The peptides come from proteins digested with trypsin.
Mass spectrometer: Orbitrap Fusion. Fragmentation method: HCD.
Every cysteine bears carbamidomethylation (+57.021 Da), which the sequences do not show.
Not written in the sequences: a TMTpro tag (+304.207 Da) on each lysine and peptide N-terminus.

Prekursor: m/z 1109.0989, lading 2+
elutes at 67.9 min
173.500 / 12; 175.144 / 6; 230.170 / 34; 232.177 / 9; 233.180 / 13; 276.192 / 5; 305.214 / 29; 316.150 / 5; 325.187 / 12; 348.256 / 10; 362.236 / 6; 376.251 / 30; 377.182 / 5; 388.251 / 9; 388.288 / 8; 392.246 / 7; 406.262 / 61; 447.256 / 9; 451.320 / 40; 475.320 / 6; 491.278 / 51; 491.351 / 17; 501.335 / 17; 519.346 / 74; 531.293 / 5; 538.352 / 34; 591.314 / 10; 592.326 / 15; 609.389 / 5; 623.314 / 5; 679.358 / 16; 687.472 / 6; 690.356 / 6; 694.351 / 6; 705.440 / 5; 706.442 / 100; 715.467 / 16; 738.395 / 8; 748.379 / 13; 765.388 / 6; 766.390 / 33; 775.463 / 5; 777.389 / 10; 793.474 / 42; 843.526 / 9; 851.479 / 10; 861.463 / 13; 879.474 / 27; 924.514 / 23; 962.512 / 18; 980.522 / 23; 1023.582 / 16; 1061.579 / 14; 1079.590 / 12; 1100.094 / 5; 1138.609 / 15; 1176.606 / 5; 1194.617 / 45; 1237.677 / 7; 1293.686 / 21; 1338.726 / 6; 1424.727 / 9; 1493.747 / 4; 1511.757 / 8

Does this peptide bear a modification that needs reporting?
None.

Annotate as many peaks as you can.
- y1, 451.320
- y2, 538.352
- y3, 609.389
- y4, 706.442
- y5, 793.474
- y6, 924.514
- y7, 1023.582
- y8, 1138.609
- y9, 1237.677
- y10, 1338.726
- b1, 376.251
- b2, 491.278
- b3, 592.326
- b4, 679.358
- b5, 766.390
- b6, 879.474
- b7, 980.522
- b8, 1079.590
- b9, 1194.617
- b10, 1293.686
- b11, 1424.727
- b12, 1511.757
- y5-H2O, 775.463
- b5-H2O, 748.379
- b6-H2O, 861.463
- b7-H2O, 962.512
- b8-H2O, 1061.579
- b9-H2O, 1176.606
- b12-H2O, 1493.747
- a1, 348.256
- a5, 738.395
- a6, 851.479
- precursor-H2O^2, 1100.094
- internal-TVD, 316.150
- tag ion, 305.214

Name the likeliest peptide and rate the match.
ADTSSLTVDVMSPASK
Estimated probability: 99%

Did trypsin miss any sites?
No.

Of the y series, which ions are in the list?
y1, y2, y3, y4, y5, y6, y7, y8, y9 and y10.

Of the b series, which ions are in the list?
b1, b2, b3, b4, b5, b6, b7, b8, b9, b10, b11 and b12.

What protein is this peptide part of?
Golgi reassembly-stacking protein 2 (Gorasp2, Q9R064), residues 407 to 422.